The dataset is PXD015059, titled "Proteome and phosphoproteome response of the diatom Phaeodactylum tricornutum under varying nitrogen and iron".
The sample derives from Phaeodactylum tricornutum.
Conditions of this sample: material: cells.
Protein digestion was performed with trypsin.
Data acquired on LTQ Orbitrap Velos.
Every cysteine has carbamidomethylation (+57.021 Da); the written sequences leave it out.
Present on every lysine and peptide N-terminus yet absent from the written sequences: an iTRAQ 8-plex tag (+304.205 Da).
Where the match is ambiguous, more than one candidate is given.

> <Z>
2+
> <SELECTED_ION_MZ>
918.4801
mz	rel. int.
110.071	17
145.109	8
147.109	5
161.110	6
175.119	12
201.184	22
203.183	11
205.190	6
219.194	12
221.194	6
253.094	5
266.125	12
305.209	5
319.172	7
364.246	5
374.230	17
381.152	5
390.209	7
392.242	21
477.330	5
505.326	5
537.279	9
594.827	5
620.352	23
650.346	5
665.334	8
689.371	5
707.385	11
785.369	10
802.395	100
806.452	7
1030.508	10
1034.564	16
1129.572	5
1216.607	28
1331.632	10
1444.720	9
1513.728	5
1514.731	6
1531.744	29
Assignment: SLDSVLDHQFASGR (99%)
Mods: only the fixed ones | Monoisotopic mass: 1834.9480 Da | Matched intensity: 71% | Bonds covered: 11 of 13 | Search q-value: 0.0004 | Species: Phaeodactylum tricornutum | Precursor neutral mass: 1834.946 Da
Peak assignments: 802.395 is y7; 1216.607 is y11; 620.352 is b3; 392.242 is b1; 110.071 is imm H; 1034.564 is b7; 266.125 is int HQ; 175.119 is y1; 707.385 is b4; 1331.632 is y12; 785.369 is y7-NH3; 1030.508 is y9; 537.279 is y5; 1444.720 is y13; 665.334 is y6; 390.209 is y4; 319.172 is y3; 806.452 is b5; 505.326 is b2; 1129.572 is y10; 364.246 is a1; 477.330 is a2; 689.371 is b4-H2O; 381.152 is int DHQ; 650.346 is b9^2; 253.094 is int DH